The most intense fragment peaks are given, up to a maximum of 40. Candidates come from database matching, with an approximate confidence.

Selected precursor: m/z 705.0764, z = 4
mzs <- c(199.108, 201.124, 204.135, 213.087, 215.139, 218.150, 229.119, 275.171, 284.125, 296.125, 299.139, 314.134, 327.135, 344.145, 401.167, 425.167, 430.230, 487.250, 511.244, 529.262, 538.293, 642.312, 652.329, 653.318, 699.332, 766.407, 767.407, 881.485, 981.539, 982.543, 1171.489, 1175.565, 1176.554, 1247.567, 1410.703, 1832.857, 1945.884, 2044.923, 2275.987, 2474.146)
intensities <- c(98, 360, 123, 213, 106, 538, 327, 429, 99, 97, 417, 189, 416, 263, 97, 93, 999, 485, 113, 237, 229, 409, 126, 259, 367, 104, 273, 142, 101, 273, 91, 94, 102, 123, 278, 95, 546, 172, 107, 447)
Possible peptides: {"IDDPTDSKPEDWDKPEHIPDPD(cam)AK": "10%", "IDDPTDSKPEDWDKPEH(cam)IPDPDAK": "10%", "IDDPTDSKPEDWDKPEHIPD(cam)PDAK": "10%"}
The site of the modification is ambiguous.
Peak identities, assuming the first:
mz,ion
201.124,a2
218.150,y2
229.119,b2
296.125,int DPT-H2O
314.134,int DPT
344.145,b3
401.167,int PTDS
487.250,y4
529.262,int PTDSK
652.329,y11++
699.332,y6
1175.565,y10
1945.884,y16
2474.146,y21

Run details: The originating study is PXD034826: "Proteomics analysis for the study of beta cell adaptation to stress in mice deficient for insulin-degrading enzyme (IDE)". The sample was sourced from Mus musculus. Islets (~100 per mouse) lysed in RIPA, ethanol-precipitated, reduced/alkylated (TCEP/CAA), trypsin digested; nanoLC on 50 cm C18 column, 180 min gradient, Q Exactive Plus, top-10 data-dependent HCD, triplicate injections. enzyme=trypsin. Peaks come from MaxQuant's processed lists, in which most multiply charged fragments are given as 1+.